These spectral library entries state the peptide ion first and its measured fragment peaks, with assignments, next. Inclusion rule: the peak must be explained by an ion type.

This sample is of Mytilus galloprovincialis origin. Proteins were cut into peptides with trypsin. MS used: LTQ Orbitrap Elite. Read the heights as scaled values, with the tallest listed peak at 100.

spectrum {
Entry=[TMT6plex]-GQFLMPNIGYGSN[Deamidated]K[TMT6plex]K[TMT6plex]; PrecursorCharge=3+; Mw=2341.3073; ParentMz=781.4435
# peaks
(230.170 100) "cleaved tag"
(562.319 51) "b(3)+"
(675.403 50) "b(4)+"
(806.442 36) "b(5)+"
(733.533 28) "y(2)+"
(415.250 25) "b(2)+"
(376.276 23) "y(1)+"
(647.407 17) "a(4)+"
(534.323 12) "a(3)+"
(1017.531 11) "b(7)+"
(1212.696 11) "y(7)+"
(120.081 10) "imm. F"
(992.612 9) "y(5)+"
(387.257 8) "a(2)+"
(136.076 8) "imm. Y"
(778.450 8) "a(5)+"
(287.193 6) "b(1)+"
(848.562 5) "y(3)+"
(367.272 4) "y(2)++"
}
Match confidence: 0.99

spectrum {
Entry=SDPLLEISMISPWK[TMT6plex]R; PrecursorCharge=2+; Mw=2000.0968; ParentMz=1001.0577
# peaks
(230.170 100) "cleaved tag"
(1346.774 98) "y(9)+"
(1233.683 70) "y(8)+"
(300.119 65) "b(3)+"
(798.478 50) "y(4)-NH3+"
(324.227 49) "int(PLL)"
(1588.896 46) "y(11)+"
(902.532 45) "y(5)+"
(1475.805 44) "y(10)+"
(453.270 43) "int(PLLE)"
(159.092 43) "imm. W"
(175.119 41) "y(1)+"
(1329.746 39) "y(9)-NH3+"
(885.513 36) "y(5)-NH3+"
(385.207 35) "a(4)+"
(1146.656 30) "y(7)+"
(413.202 28) "b(4)+"
(1015.609 26) "y(6)+"
(1216.646 24) "y(8)-NH3+"
(655.334 18) "b(6)+"
(526.290 17) "b(5)+"
}
Match confidence: 0.99